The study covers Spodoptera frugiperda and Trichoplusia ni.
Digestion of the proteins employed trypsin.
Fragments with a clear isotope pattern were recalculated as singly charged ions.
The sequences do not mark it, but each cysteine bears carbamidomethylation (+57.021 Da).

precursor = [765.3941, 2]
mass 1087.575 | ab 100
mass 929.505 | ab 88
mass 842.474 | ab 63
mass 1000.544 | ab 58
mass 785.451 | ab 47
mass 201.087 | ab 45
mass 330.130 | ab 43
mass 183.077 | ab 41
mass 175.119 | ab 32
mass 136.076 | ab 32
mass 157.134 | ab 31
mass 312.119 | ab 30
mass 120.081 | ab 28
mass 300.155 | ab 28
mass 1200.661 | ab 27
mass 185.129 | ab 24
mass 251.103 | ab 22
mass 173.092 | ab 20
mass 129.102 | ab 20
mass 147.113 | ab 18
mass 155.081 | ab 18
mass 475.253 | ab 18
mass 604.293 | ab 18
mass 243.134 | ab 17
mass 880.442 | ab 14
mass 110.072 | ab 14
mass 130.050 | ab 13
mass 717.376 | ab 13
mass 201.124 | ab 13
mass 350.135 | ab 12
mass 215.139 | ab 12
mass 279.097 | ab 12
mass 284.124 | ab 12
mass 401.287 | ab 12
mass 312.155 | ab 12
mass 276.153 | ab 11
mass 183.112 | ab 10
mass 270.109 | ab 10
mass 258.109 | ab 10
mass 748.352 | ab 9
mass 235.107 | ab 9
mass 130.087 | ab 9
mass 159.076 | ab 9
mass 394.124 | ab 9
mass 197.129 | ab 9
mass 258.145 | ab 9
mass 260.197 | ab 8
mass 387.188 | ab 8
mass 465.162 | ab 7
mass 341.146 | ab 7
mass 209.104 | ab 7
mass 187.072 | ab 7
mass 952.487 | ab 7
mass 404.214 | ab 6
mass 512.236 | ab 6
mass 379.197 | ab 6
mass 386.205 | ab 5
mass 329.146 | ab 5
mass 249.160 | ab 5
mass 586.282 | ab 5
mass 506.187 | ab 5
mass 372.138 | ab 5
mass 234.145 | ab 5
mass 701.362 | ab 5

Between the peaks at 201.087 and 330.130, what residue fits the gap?
Measured gap 129.043 versus residue mass 129.043: a match to glutamate (E).

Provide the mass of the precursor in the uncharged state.
Subtract 1.00728 from the m/z and multiply the result by 2: 1528.774 Da.

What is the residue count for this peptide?
Length: 15 residues.

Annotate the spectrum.
175.119 y(1)
401.287 y(3)
785.451 y(7)
842.474 y(8)
929.505 y(9)
1000.544 y(10)
1087.575 y(11)
1200.661 y(12)
201.087 b(2)
330.130 b(3)
183.077 b(2)-H2O
312.119 b(3)-H2O
512.236 b(5)-H2O
173.092 a(2)
155.081 internal-GP
159.076 internal-SA
183.112 internal-LS-H2O
201.124 internal-LS
215.139 internal-EL-CO
243.134 internal-EL
329.146 internal-SGPS

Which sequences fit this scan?
EAELSASGPSAELLR 0.99

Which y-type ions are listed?
y1, y3, y7, y8, y9, y10, y11 and y12.